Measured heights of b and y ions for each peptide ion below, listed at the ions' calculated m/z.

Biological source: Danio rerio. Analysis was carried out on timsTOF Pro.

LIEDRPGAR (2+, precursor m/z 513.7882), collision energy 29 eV
227.175, 53 (b2+)
303.178, 28 (y3+)
356.218, 29 (b3+)
400.230, 100 (y4+)
471.245, 49 (b4+)
556.331, 46 (y5+)
627.346, 62 (b5+)
671.358, 79 (y6+)
800.401, 74 (y7+)
852.457, 47 (b8+)
913.485, 11 (y8+)

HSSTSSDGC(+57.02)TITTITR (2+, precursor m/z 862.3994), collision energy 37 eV
225.098, 65 (b2+)
276.167, 46 (y2+)
312.130, 70 (b3+)
389.251, 16 (y3+)
413.178, 82 (b4+)
490.298, 63 (y4+)
500.210, 84 (b5+)
587.242, 49 (b6+)
591.346, 100 (y5+)
702.269, 33 (b7+)
704.430, 63 (y6+)
805.478, 25 (y7+)
919.321, 16 (b9+)
965.508, 49 (y8+)
1020.369, 58 (b10+)
1022.530, 58 (y9+)
1137.557, 16 (y10+)
1224.589, 61 (y11+)
1412.669, 37 (y13+)
1448.632, 39 (b14+)

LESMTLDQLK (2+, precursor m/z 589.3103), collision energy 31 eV
243.134, 100 (b2+)
260.197, 31 (y2+)
330.166, 83 (b3+)
388.255, 48 (y3+)
461.206, 5 (b4+)
503.282, 45 (y4+)
562.254, 12 (b5+)
616.366, 24 (y5+)
675.338, 23 (b6+)
717.414, 10 (y6+)
790.365, 11 (b7+)
848.455, 6 (y7+)
918.424, 7 (b8+)
935.487, 88 (y8+)
1064.529, 19 (y9+)

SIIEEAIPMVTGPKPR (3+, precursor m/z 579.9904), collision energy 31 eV
272.172, 17 (y2+)
443.250, 74 (b4+)
491.779, 100 (y9++)
497.319, 8 (y4+)
548.321, 53 (y10++)
554.341, 6 (y5+)
583.839, 25 (y11++)
648.361, 33 (y12++)
655.389, 31 (y6+)
754.457, 12 (y7+)
769.424, 15 (y14++)
885.497, 21 (y8+)
982.550, 42 (y9+)
1424.757, 20 (y13+)

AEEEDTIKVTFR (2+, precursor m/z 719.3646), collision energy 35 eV
201.087, 46 (b2+)
322.187, 30 (y2+)
330.130, 64 (b3+)
423.235, 58 (y3+)
459.172, 31 (b4+)
522.303, 43 (y4+)
574.199, 34 (b5+)
650.398, 51 (y5+)
675.247, 31 (b6+)
763.482, 51 (y6+)
788.331, 51 (b7+)
864.530, 28 (y7+)
916.426, 37 (b8+)
979.557, 27 (y8+)
1015.494, 45 (b9+)
1108.600, 31 (y9+)
1116.542, 100 (b10+)
1237.642, 13 (y10+)
1263.610, 36 (b11+)

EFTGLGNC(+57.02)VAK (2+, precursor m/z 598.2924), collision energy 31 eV
218.150, 25 (y2+)
277.118, 27 (b2+)
317.218, 27 (y3+)
378.166, 23 (b3+)
435.187, 6 (b4+)
477.249, 23 (y4+)
548.271, 8 (b5+)
591.292, 50 (y5+)
648.313, 100 (y6+)
761.397, 27 (y7+)
818.419, 85 (y8+)
879.367, 16 (b8+)
919.467, 80 (y9+)
1066.535, 24 (y10+)